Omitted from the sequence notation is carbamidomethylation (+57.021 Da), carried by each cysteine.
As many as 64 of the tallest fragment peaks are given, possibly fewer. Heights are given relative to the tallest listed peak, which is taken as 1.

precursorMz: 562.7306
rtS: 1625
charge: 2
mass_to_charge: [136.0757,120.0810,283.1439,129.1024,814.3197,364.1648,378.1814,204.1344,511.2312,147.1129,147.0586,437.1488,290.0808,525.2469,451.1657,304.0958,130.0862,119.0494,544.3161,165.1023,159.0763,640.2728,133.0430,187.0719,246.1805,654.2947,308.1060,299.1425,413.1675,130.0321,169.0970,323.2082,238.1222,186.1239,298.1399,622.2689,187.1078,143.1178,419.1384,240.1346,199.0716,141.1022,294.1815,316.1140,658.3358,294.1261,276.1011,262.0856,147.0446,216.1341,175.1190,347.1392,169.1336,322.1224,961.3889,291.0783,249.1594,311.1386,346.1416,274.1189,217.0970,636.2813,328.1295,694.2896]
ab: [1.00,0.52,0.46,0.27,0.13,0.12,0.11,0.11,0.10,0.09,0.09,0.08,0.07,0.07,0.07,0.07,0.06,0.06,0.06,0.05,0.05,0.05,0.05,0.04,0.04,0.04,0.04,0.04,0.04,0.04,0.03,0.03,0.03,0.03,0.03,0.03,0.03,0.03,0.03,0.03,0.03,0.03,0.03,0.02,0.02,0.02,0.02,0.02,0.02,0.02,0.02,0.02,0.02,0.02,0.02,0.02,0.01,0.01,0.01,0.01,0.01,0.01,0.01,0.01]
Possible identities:
1. YFCE[Methyl]FCGK [probable]
Precursor mass error: -0.0 ppm
Bonds covered: 7 of 7
Observed mass: 1123.447 Da
Fragment annotation: 136.0757 is imm. Y; 120.0810 is imm. F; 283.1439 is a2; 129.1024 is y1-H2O; 814.3197 is y6; 364.1648 is y3; 204.1344 is y2; 511.2312 is y4; 147.1129 is y1; 451.1657 is internal-FCE[Methyl]; 304.0958 is internal-CE[Methyl]; 130.0862 is y1-NH3; 133.0430 is imm. C(cam); 654.2947 is y5; 308.1060 is internal-FC; 186.1239 is y2-H2O; 187.1078 is y2-NH3; 276.1011 is internal-CE[Methyl]-CO; 347.1392 is y3-NH3; 961.3889 is y7; 311.1386 is b2; 636.2813 is y5-H2O

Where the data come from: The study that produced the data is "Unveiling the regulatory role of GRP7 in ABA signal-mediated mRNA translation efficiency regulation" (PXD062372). The origin of the sample is Arabidopsis thaliana. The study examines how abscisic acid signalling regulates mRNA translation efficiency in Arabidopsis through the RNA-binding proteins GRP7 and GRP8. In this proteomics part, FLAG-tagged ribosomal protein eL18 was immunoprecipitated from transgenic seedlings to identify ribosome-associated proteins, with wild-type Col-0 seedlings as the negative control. Sample conditions: material: seedlings, 3 days old; strain: Col-0; genotype: pACTIN2::FLAG-eL18y transgenic; extract: anti-FLAG immunoprecipitate; method: in-gel digest, nanoLC-MS/MS Q Exactive. Digest: trypsin. Spectra were acquired by HCD fragmentation.